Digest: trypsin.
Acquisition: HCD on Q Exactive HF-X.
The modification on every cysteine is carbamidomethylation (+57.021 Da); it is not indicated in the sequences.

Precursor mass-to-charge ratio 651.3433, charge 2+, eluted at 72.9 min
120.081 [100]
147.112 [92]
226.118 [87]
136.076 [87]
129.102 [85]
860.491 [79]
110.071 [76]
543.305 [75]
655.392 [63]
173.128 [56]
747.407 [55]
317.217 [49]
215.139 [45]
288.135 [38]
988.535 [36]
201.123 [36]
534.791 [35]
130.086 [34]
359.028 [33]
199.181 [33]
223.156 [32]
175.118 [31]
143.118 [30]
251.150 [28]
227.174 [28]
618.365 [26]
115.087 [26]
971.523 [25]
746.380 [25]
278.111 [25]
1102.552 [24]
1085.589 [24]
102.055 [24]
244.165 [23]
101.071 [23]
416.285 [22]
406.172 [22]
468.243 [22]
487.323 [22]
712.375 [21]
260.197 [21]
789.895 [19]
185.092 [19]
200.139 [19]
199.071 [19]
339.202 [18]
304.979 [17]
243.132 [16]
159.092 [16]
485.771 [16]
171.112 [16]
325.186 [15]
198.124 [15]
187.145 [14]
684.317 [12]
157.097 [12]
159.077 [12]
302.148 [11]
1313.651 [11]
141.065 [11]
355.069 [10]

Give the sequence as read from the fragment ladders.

The precursor at m/z 651.3433, charge 2+, has a neutral mass of 1300.672 Da.

y series from the C-terminal end, starting value H2O + H+ (19.018):
y1 147.112: +128.094 = K
y2 260.197: +113.085 = L/I
y3 317.217: +57.020 = G
y4 416.285: +99.068 = V
y5 487.323: +71.038 = A
y6 618.365: +131.042 = M
y7 747.407: +129.042 = E
y8 860.491: +113.084 = L/I
y9 988.535: +128.044 = Q
y10 1085.589: +97.054 = P
From the final y ion to the whole peptide (MH+): 216.09 = a gap consistent with D + T, or E + S

Result: [216.09 Da]PQLEMAVGLK, incomplete where a mass is shown. Leu and Ile weigh the same, so both are written L.

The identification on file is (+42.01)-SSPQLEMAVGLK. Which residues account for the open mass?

- (+42.01)-SS: calculated 216.075, observed 216.09
The whole peptide comes to 1300.670 Da, against 1300.672 measured.

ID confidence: high
What each peak is:
| m/z | ion |
|---|---|
| 147.112 | y1 |
| 129.102 | y1-H2O |
| 860.491 | y8 |
| 543.305 | y10++ |
| 747.407 | y7 |
| 317.217 | y3 |
| 988.535 | y9 |
| 534.791 | y10-NH3++ |
| 130.086 | y1-NH3 |
| 618.365 | y6 |
| 971.523 | y9-NH3 |
| 1085.589 | y10 |
| 102.055 | a1 |
| 101.071 | imm(Q) |
| 416.285 | y4 |
| 468.243 | int. PQLE |
| 487.323 | y5 |
| 260.197 | y2 |
| 199.071 | b2-H2O |
| 339.202 | int. PQL |
| 485.771 | y9-H2O++ |
| 684.317 | b6 |